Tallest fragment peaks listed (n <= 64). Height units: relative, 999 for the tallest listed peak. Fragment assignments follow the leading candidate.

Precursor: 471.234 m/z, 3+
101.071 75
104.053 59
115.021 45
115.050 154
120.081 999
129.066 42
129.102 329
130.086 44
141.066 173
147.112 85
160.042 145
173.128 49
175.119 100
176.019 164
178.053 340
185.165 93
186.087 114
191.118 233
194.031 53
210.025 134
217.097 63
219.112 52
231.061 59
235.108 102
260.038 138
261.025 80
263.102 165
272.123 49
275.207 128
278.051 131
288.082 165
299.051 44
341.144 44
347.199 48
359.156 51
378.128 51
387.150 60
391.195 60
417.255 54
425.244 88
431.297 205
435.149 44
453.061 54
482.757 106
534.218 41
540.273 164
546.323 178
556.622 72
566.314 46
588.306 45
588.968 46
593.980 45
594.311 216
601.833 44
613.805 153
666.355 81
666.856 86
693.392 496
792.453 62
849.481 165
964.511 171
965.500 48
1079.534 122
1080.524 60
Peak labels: 147.112 = y1 +K | 275.207 = y2 +K | 431.297 = y4 +GV | 546.323 = y5 +D | 693.392 = y6 +F | 347.199 = y6^2+ | 792.453 = y7 +V | 849.481 = y8 +G | 425.244 = y8^2+ | 964.511 = y9 +D | 482.757 = y9^2+ | 1079.534 = y10 +D | 540.273 = y10^2+ | 613.805 = y11^2+ +F | 115.050 = b2 +GG | 186.087 = b3 +A | 129.102 = y1-H2O | 130.086 = y1-NH3 | 101.071 = int. GA-CO | 129.066 = int. GA | 191.118 = int. AF-CO | 219.112 = int. AF | 231.061 = int. DD | 235.108 = int. FD-CO | 263.102 = int. FD | 272.123 = int. DGV | 288.082 = int. DDG | 378.128 = int. FDD | 387.150 = int. DDGV | 435.149 = int. FDDG | 120.081 = immonium F
Peptide matches:
1. GGAFDDGVFDGVKK, very high, 99%
Elemental formula: C63H94N16O21 | Theoretical neutral mass: 1410.6779 Da | Share of listed intensity explained: 63% | Bonds covered: 11 of 13 | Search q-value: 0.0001

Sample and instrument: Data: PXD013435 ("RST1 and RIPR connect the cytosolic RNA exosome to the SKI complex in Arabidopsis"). The sample analysed here came from Arabidopsis thaliana. Conditions of this sample: strain: Col-0; material: flower buds. Protease: trypsin. Measured on Q Exactive.